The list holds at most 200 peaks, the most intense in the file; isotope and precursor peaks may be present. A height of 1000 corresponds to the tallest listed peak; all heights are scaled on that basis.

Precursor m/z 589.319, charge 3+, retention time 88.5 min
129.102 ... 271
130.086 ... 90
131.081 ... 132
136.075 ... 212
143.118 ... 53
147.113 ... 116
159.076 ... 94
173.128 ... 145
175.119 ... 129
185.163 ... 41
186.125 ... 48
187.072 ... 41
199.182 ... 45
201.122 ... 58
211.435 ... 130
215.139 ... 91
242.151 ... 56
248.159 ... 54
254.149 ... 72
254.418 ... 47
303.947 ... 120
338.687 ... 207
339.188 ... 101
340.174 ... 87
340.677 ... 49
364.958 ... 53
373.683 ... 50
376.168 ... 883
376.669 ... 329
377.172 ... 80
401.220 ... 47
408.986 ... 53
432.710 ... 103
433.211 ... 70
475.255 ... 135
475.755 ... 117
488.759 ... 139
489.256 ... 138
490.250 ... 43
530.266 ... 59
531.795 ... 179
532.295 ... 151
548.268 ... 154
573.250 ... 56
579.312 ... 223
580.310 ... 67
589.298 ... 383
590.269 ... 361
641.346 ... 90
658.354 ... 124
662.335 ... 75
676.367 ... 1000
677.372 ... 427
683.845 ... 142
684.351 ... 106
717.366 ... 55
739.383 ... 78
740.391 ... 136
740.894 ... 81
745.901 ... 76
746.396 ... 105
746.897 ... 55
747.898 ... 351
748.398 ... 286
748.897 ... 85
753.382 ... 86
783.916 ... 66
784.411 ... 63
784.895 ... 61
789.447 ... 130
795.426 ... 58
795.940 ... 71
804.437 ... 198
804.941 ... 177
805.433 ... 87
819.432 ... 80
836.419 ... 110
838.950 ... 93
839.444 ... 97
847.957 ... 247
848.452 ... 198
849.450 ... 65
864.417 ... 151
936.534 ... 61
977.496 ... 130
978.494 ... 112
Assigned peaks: 147.113 = y1 +K, 248.159 = y2 +T, 579.312 = y5 +PSF, 676.367 = y6 +P, 338.687 = y6++, 789.447 = y7 +I, 641.346 = y11++, 747.898 = y13++ +NV, 804.437 = y14++ +I, 847.957 = y15++ +S, 159.076 = b2 +AS, 864.417 = b8, 977.496 = b9 +I, 129.102 = y1-H2O, 130.086 = y1-NH3, 658.354 = y6-H2O, 739.383 = y13-NH3++, 795.426 = y14-H2O++, 838.950 = y15-H2O++, 254.149 = b3-H2O, 131.081 = a2, 836.419 = a8, 173.128 = internal SI-CO, 201.122 = internal SI, 433.211 = internal PSFT, 339.188 = y6++ isotope, 580.310 = y5 isotope, 677.372 = y6 isotope, 748.398 = y13++ isotope, 748.897 = y13++ 2nd isotope, 804.941 = y14++ isotope, 839.444 = y15-H2O++ isotope, 848.452 = y15++ isotope, 978.494 = b9 isotope
Likeliest peptide: ASINVLDLIIPPSFTK with a calcium ion in place of two protons (+37.947 Da); the site is not settled
Confidence in the match: 90%
Alternative assignments: none
Source protein: Titin (Ttn, A2ASS6); Location: 5552-5567; Measured neutral mass: 1764.935 Da

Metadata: Sample organism: Mus musculus. Proteins were digested with trypsin. These are HCD spectra acquired on Q Exactive HF.